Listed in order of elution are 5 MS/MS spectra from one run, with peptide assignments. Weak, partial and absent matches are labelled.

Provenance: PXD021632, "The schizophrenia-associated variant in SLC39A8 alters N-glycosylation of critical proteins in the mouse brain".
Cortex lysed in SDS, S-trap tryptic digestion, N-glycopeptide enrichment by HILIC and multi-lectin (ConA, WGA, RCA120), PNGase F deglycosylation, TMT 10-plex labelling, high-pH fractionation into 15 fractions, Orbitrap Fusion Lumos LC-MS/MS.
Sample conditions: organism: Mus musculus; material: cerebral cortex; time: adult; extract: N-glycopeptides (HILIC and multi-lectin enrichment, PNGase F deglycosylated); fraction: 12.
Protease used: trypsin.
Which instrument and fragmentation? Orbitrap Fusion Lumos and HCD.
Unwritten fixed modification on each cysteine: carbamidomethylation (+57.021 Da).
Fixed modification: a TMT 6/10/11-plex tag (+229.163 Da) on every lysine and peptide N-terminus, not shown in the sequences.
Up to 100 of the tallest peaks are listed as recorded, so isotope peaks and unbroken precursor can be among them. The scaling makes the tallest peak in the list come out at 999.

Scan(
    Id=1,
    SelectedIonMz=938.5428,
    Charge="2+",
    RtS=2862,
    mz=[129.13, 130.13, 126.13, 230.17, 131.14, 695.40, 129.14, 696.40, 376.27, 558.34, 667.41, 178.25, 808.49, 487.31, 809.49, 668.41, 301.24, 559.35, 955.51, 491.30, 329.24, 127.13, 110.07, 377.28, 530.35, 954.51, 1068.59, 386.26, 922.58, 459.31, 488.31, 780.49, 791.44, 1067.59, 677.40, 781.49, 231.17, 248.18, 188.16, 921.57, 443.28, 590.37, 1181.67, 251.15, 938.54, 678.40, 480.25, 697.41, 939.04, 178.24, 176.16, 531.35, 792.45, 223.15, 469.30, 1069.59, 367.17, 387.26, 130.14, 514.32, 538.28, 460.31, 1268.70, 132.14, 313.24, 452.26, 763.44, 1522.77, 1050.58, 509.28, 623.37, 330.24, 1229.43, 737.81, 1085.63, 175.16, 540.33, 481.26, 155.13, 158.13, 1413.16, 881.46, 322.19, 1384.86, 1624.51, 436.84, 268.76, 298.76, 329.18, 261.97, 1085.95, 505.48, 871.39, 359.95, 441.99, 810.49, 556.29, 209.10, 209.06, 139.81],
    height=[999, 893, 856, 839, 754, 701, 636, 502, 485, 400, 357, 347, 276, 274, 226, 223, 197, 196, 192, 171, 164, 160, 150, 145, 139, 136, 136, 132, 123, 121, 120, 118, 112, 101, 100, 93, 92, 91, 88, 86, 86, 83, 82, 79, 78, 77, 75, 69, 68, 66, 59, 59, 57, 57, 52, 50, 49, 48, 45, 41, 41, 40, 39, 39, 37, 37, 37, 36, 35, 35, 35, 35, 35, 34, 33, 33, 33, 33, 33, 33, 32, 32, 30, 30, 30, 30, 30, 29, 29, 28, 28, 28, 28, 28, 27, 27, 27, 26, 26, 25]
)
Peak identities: 376.27: y1 | 491.30: y2 | 590.37: y3 | 677.40: y4 | 791.44: y5 | 954.51: y6 | 1067.59: y7 | 329.24: b1 | 386.26: b2 | 487.31: b3 | 558.34: b4 | 695.40: b5 | 808.49: b6 | 921.57: b7 | 469.30: b3-H2O | 540.33: b4-H2O | 301.24: a1 | 459.31: a3 | 530.35: a4 | 667.41: a5 | 780.49: a6 | 209.10: AH internal | 223.15: HI-CO internal | 251.15: HI internal | 322.19: AHI internal | 367.17: GTAH internal | 110.07: Imm-H | 230.17: whole tag | 126.13: reporter ion | 127.13: reporter ion | 129.13: reporter ion | 129.14: reporter ion | 130.13: reporter ion | 130.14: reporter ion | 131.14: reporter ion | 132.14: reporter ion iso1 | 231.17: whole tag iso1 | 330.24: b1 iso1 | 377.28: y1 iso1 | 387.26: b2 iso1 | 460.31: a3 iso1 | 488.31: b3 iso1 | 531.35: a4 iso1 | 559.35: b4 iso1 | 668.41: a5 iso1 | 678.40: y4 iso1 | 696.40: b5 iso1 | 697.41: b5 iso2 | 781.49: a6 iso1 | 792.45: y5 iso1 | 809.49: b6 iso1 | 810.49: b6 iso2 | 922.58: b7 iso1 | 955.51: y6 iso1 | 1068.59: y7 iso1 | 1069.59: y7 iso2
Possible peptides:
  VGTAHIIYNSVDK via the M+1 peak 0.99
Order not fixed by the main ion series: none

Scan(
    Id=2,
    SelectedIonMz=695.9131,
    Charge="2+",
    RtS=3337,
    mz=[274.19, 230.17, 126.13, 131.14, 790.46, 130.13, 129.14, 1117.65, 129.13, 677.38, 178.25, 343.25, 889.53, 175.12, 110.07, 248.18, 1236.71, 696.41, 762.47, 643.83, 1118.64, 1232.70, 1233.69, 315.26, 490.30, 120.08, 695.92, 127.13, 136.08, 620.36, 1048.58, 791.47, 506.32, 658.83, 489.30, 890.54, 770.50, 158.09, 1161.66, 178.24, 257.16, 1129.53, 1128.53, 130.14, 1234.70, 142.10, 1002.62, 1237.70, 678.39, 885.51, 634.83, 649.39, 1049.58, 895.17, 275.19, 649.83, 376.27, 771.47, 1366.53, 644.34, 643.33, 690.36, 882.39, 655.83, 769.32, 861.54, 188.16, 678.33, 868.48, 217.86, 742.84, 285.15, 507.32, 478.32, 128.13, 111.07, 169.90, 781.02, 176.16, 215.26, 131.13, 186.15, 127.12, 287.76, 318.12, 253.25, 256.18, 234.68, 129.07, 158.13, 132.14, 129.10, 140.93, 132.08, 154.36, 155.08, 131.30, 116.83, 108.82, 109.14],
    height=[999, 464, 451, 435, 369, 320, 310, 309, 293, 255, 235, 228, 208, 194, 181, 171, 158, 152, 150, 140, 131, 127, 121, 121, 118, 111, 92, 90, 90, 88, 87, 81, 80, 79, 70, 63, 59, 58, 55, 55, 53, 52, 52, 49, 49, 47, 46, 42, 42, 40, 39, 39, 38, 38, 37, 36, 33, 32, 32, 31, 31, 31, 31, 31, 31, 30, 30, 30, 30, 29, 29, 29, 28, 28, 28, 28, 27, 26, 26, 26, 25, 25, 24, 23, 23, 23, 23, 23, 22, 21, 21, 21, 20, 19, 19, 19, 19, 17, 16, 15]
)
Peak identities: 175.12: y1 | 274.19: y2 | 771.47: y7 | 885.51: y8 | 1048.58: y9 | 343.25: b1 | 506.32: b2 | 620.36: b3 | 677.38: b4 | 790.46: b5 | 889.53: b6 | 1002.62: b7 | 1117.65: b8 | 158.09: y1-NH3 | 256.18: y2-H2O | 257.16: y2-NH3 | 868.48: y8-NH3 | 315.26: a1 | 478.32: a2 | 649.39: a4 | 762.47: a5 | 861.54: a6 | 695.92: p++ | 285.15: NGL internal | 136.08: Imm-Y | 230.17: whole tag | 126.13: reporter ion | 127.12: reporter ion | 127.13: reporter ion | 128.13: reporter ion | 129.13: reporter ion | 129.14: reporter ion | 130.13: reporter ion | 130.14: reporter ion | 131.13: reporter ion | 131.14: reporter ion | 132.14: reporter ion iso1 | 275.19: y2 iso1 | 507.32: b2 iso1 | 678.39: b4 iso1 | 696.41: p++ iso1 | 791.47: b5 iso1 | 890.54: b6 iso1 | 1049.58: y9 iso1 | 1118.64: b8 iso1
Possible peptides:
  LYNGLVLDVR 0.99
Precursor mass error: -4.8 ppm
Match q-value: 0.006
Order not fixed by the main ion series: none

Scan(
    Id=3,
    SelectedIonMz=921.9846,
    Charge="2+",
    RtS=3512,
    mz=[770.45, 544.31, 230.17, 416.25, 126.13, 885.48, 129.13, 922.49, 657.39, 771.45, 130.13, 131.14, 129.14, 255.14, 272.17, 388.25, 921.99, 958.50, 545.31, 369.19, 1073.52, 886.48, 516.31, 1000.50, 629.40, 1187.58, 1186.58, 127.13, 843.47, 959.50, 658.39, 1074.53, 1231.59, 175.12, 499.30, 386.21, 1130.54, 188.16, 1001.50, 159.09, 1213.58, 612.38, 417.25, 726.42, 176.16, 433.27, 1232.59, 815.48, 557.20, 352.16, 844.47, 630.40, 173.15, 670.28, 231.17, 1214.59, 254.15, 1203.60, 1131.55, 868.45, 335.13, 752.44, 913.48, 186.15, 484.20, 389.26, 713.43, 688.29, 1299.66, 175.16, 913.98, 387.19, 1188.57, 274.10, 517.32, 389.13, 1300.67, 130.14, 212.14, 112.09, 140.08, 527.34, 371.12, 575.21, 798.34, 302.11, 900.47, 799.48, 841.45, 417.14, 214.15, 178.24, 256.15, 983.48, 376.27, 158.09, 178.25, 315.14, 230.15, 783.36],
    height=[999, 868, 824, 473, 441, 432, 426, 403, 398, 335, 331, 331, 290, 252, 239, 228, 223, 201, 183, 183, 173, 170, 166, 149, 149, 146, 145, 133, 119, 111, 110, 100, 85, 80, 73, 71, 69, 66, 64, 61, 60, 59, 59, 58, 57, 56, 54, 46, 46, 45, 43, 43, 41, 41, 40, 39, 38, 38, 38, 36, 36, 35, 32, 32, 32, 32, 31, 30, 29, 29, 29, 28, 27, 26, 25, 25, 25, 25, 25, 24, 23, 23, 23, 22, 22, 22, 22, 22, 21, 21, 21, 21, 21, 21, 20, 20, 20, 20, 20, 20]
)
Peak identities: 175.12: y1 | 272.17: y2 | 386.21: y3 | 499.30: y4 | 612.38: y5 | 713.43: y6 | 770.45: y7 | 885.48: y8 | 1000.50: y9 | 1186.58: y10 | 1299.66: y11 | 416.25: b1 | 544.31: b2 | 657.39: b3 | 843.47: b4 | 958.50: b5 | 1073.52: b6 | 1130.54: b7 | 1231.59: b8 | 158.09: y1-NH3 | 255.14: y2-NH3 | 369.19: y3-NH3 | 752.44: y7-H2O | 868.45: y8-NH3 | 983.48: y9-NH3 | 1213.58: b8-H2O | 388.25: a1 | 516.31: a2 | 629.40: a3 | 815.48: a4 | 1203.60: a8 | 913.48: p-NH3++ | 921.99: p++ | 274.10: N[Deamidated]GT internal | 302.11: WD internal | 387.19: N[Deamidated]GTI internal | 389.13: DN[Deamidated]GT internal | 417.14: WDN[Deamidated] internal | 112.09: Imm-R-NH3 | 159.09: Imm-W | 230.17: whole tag | 126.13: reporter ion | 127.13: reporter ion | 129.13: reporter ion | 129.14: reporter ion | 130.13: reporter ion | 130.14: reporter ion | 131.14: reporter ion | 231.17: whole tag iso1 | 256.15: y2-NH3 iso1 | 389.26: a1 iso1 | 417.25: b1 iso1 | 517.32: a2 iso1 | 545.31: b2 iso1 | 630.40: a3 iso1 | 658.39: b3 iso1 | 771.45: y7 iso1 | 844.47: b4 iso1 | 886.48: y8 iso1 | 913.98: p-NH3++ iso1 | 922.49: p++ iso1 | 959.50: b5 iso1 | 1001.50: y9 iso1 | 1074.53: b6 iso1 | 1131.55: b7 iso1 | 1187.58: y10 iso1 | 1214.59: b8-H2O iso1 | 1232.59: b8 iso1 | 1300.67: y11 iso1
Possible peptides:
  WQIWDN[Deamidated]GTIINPR 0.99
Precursor mass error: -4.4 ppm
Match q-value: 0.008
Order not fixed by the main ion series: none

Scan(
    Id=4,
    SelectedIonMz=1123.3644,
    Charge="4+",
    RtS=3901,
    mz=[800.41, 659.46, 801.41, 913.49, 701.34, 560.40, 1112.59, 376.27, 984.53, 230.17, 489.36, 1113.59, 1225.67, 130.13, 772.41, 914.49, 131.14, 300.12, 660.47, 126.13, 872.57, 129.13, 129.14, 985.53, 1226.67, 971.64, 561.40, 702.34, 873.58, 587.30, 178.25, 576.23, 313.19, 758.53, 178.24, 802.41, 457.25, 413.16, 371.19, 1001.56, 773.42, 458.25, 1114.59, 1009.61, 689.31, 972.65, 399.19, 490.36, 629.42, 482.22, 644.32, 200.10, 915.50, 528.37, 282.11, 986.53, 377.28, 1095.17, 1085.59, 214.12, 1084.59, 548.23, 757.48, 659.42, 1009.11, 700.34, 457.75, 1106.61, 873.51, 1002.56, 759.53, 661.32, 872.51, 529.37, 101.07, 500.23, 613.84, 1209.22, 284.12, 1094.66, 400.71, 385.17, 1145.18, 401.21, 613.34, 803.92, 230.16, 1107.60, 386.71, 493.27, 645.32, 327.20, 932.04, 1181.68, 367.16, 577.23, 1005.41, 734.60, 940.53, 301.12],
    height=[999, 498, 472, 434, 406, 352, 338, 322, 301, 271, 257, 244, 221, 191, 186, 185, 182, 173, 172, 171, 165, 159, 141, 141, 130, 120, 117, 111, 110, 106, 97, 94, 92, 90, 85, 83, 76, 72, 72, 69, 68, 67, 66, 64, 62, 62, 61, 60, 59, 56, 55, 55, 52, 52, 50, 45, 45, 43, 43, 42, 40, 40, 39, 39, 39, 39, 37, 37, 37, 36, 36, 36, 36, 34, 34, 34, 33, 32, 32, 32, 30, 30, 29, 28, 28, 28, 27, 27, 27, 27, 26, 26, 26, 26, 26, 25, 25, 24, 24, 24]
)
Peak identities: 376.27: y1 | 489.36: y2 | 560.40: y3 | 659.46: y4 | 758.53: y5 | 872.57: y6 | 971.64: y7 | 1009.11: y14++ | 587.30: b3 | 644.32: b4 | 701.34: b5 | 800.41: b6 | 913.49: b7 | 984.53: b8 | 1112.59: b9 | 1225.67: b10 | 772.41: a6 | 1084.59: a9 | 200.10: AQ internal | 214.12: VN internal | 282.11: PSD-H2O internal | 284.12: PGE internal | 300.12: PSD internal | 313.19: IAQ internal | 327.20: IVN internal | 399.19: PSDV internal | 413.16: PGEE internal | 500.23: PSDVT internal | 528.37: GLK internal | 576.23: PGEEY internal | 629.42: TGLK internal | 689.31: PGEEYI internal | 101.07: Imm-Q | 230.17: whole tag | 126.13: reporter ion | 129.13: reporter ion | 129.14: reporter ion | 130.13: reporter ion | 131.14: reporter ion | 301.12: PSD internal iso1 | 377.28: y1 iso1 | 490.36: y2 iso1 | 529.37: GLK internal iso1 | 561.40: y3 iso1 | 577.23: PGEEY internal iso1 | 645.32: b4 iso1 | 660.47: y4 iso1 | 702.34: b5 iso1 | 759.53: y5 iso1 | 773.42: a6 iso1 | 801.41: b6 iso1 | 802.41: b6 iso2 | 873.58: y6 iso1 | 914.49: b7 iso1 | 915.50: b7 iso2 | 972.65: y7 iso1 | 985.53: b8 iso1 | 986.53: b8 iso2 | 1009.61: y14++ iso1 | 1085.59: a9 iso1 | 1113.59: b9 iso1 | 1114.59: b9 iso2 | 1226.67: b10 iso1
Possible peptides:
  NNEGGVIAQLPSDVTSFNQTGLKPGEEYIVNVVALK via the M+2 peak 0.40
  NNEGGVIAQLPSDVTSFN[Deamidated]QTGLKPGEEYIVNVVALK via the M+1 peak 0.35
  NNEGGVIAQLPSDVTSFNQ[Deamidated]TGLKPGEEYIVNVVALK via the M+1 peak 0.15
Either deamidation, or the instrument picked a heavier isotope.

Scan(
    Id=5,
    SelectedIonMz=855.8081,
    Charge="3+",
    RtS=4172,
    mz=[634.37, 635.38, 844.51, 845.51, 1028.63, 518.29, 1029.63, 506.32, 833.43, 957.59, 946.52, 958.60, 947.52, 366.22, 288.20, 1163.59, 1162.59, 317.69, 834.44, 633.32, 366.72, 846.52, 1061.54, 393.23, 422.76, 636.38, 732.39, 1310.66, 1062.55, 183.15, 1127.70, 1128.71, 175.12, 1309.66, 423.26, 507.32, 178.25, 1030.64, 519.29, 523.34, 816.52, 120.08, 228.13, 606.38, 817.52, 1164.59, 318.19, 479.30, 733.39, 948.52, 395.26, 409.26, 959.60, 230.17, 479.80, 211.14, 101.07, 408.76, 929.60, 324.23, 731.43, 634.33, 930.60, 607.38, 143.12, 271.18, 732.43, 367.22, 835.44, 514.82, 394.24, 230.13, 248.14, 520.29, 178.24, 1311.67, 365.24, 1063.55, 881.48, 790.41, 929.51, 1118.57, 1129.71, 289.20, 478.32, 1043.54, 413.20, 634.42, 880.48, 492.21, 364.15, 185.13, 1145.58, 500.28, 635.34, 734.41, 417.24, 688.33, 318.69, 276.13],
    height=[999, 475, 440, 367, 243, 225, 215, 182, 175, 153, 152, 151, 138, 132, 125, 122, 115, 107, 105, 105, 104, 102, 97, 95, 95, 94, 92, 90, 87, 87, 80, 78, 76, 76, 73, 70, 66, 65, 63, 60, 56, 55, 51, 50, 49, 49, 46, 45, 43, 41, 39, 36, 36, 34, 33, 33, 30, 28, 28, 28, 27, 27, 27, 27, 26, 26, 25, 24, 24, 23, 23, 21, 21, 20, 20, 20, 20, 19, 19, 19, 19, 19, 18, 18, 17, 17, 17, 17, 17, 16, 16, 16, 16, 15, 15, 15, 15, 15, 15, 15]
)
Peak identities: 175.12: y1 | 288.20: y2 | 417.24: y3 | 518.29: y4 | 633.32: y5 | 732.39: y6 | 833.43: y7 | 946.52: y8 | 1061.54: y9 | 1162.59: y10 | 1309.66: y11 | 393.23: b1 | 506.32: b2 | 634.37: b3 | 731.43: b4 | 844.51: b5 | 957.59: b6 | 1028.63: b7 | 1127.70: b8 | 271.18: y2-NH3 | 500.28: y4-H2O | 1043.54: y9-H2O | 365.24: a1 | 478.32: a2 | 606.38: a3 | 816.52: a5 | 929.60: a6 | 183.15: PL-CO internal | 185.13: LA internal | 211.14: PL internal | 228.13: VQ internal | 248.14: QF-CO internal | 276.13: QF internal | 324.23: PLL internal | 364.15: FTN[Deamidated] internal | 395.26: PLLA internal | 492.21: QFTN[Deamidated] internal | 101.07: Imm-Q | 120.08: Imm-F | 230.17: whole tag | 289.20: y2 iso1 | 394.24: b1 iso1 | 507.32: b2 iso1 | 519.29: y4 iso1 | 520.29: y4 iso2 | 607.38: a3 iso1 | 634.33: y5 iso1 | 635.34: y5 iso2 | 635.38: b3 iso1 | 636.38: b3 iso2 | 732.43: b4 iso1 | 733.39: y6 iso1 | 734.41: y6 iso2 | 817.52: a5 iso1 | 834.44: y7 iso1 | 835.44: y7 iso2 | 845.51: b5 iso1 | 846.52: b5 iso2 | 930.60: a6 iso1 | 947.52: y8 iso1 | 948.52: y8 iso2 | 958.60: b6 iso1 | 959.60: b6 iso2 | 1029.63: b7 iso1 | 1030.64: b7 iso2 | 1062.55: y9 iso1 | 1063.55: y9 iso2 | 1128.71: b8 iso1 | 1129.71: b8 iso2 | 1163.59: y10 iso1 | 1164.59: y10 iso2 | 1310.66: y11 iso1 | 1311.67: y11 iso2
Possible peptides:
  YLQPLLAVQFTN[Deamidated]LTVDTEIR via the M+1 peak 0.90
Order not fixed by the main ion series: none